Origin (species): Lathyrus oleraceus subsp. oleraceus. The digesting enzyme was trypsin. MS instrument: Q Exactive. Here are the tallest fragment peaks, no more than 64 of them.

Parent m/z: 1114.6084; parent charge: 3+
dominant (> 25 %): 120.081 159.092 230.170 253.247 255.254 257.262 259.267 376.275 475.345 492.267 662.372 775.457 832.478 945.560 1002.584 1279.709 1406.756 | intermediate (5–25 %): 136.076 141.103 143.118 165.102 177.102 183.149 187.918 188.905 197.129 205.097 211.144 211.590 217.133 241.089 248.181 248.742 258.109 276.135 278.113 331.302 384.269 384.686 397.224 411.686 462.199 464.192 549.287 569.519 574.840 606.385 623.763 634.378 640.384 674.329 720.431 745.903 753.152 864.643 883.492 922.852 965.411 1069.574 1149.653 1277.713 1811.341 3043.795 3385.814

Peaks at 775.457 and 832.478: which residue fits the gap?
Subtraction gives 57.021, which matches the residue mass of glycine (G) (57.021).

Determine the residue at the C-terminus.
Lysine, i.e. K.

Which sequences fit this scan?
#1 [TMT6plex]-FDGLLGLGFQEISVGNSVPIWYNMVK[TMT6plex] (firm)

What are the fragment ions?
* 832.48 = b6
* 1002.58 = b8
* 376.28 = y1
* 662.37 = b4
* 1279.71 = y8
* 230.17 = intact tag
* 945.56 = b7
* 120.08 = imm F
* 775.46 = b5
* 1406.76 = b11
* 492.27 = b2
* 475.35 = y2
* 159.09 = imm W
* 183.15 = int(PI-CO)
* 883.49 = y5
* 1149.65 = b9
* 211.14 = int(PI)
* 549.29 = b3
* 258.11 = int(QE)
* 634.38 = a4
* 674.33 = int(PIWYN)
* 1069.57 = y6
* 397.22 = int(PIW)
* 197.13 = int(VP)
* 177.10 = int(GF-CO)
* 1277.71 = b10
* 606.39 = y3
* 720.43 = y4
* 276.14 = int(FQ)
* 464.19 = int(WYN)
* 462.20 = int(GFQE)
* 205.10 = int(GF)
* 136.08 = imm Y
* 278.11 = int(YN)

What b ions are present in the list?
b2, b3, b4, b5, b6, b7, b8, b9, b10 and b11.

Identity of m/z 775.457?
The peak at m/z 775.457 comes from b5, that is, the first 5 residues (FDGLL), charge 1+.

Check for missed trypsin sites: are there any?
The peptide contains none.